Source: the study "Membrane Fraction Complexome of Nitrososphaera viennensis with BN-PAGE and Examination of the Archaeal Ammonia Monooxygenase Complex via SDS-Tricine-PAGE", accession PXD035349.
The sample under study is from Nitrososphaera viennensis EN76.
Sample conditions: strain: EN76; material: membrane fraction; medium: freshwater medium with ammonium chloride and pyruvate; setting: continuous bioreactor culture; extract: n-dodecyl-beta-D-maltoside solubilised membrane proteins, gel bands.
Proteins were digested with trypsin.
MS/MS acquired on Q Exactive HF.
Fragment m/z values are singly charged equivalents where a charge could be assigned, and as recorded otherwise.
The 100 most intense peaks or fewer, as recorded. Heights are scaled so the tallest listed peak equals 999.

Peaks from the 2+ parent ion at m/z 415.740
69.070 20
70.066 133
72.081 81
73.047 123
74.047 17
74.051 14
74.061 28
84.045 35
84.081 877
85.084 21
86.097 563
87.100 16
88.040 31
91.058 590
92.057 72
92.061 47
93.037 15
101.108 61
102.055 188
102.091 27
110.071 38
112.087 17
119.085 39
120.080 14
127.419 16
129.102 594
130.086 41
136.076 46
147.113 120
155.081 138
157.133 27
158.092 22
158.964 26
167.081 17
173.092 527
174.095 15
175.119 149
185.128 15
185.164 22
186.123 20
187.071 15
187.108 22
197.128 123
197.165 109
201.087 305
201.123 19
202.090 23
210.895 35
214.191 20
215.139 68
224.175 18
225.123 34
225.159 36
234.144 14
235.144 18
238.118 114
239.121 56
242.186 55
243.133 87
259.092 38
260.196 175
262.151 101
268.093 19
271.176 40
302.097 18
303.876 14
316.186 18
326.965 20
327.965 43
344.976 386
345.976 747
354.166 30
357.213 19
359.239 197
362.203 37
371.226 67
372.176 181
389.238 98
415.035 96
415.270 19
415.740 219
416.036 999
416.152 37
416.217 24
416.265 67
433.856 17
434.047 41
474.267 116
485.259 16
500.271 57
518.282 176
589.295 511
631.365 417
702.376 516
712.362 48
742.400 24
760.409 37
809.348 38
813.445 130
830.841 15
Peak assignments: 84.081 Imm-K-NH3, 85.084 Imm-K-NH3 13C, 86.097 Imm-L/I, 87.100 Imm-L/I 13C, 88.040 Imm-D, 101.108 a1, 112.087 Imm-R-NH3, 158.092 y1-NH3, 175.119 y1, 214.191 a2, 224.175 b2-H2O, 225.159 b2-NH3, 242.186 b2, 271.176 y2-NH3, 302.097 int DDA, 357.213 b3, 359.239 y3, 415.740 parent 2+, 474.267 y4, 589.295 y5, 702.376 y6
Proposed peptides:
* KLDDALR (prob. 0.98)
Modified residues: none | Protein match: Putative iron/lead transporter (NVIE_013460, A0A060HJ83) | Peptide ends: one end was not made by the enzyme